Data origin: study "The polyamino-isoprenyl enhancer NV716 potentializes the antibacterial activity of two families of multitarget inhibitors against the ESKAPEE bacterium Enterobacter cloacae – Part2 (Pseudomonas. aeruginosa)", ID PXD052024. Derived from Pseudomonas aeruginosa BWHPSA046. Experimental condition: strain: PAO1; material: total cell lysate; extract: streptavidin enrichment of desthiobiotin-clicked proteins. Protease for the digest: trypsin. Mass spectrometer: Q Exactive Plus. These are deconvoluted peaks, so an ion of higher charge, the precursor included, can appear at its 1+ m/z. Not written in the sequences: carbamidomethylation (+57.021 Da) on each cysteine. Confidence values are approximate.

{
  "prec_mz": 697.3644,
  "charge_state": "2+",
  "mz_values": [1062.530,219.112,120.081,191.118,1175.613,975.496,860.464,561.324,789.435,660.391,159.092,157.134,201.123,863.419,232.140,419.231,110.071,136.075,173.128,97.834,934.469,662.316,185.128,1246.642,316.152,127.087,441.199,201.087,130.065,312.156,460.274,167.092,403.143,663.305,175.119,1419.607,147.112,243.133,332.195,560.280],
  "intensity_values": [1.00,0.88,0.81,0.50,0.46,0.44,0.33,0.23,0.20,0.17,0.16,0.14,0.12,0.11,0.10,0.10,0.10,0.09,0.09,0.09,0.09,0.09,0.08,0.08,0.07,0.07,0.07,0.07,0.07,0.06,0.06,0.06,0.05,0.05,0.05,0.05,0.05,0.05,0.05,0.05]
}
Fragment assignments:
y1	147.112
y4	460.274
y5	561.324
y6	660.391
y7	789.435
y8	860.464
y9	975.496
y10	1062.530
y11	1175.613
y12	1246.642
b2	219.112
b3	332.195
b4	419.231
y2-NH3	201.123
a2	191.118
internal AL-CO	157.134
internal AL	185.128
internal AE	201.087
internal EL	243.133
internal LSD	316.152
internal SDAE	403.143
imm F	120.081
Rank 1: FALSDAEVTELAK - 99%
Modified residues: none | Molecular formula: C62H100N14O22 | Calculated mass: 1392.7137 Da | Error: +0.4 ppm | Matched intensity: 80% | Cleavages seen: 10 of 12 | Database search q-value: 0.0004 | Order taken from the database: E10-A12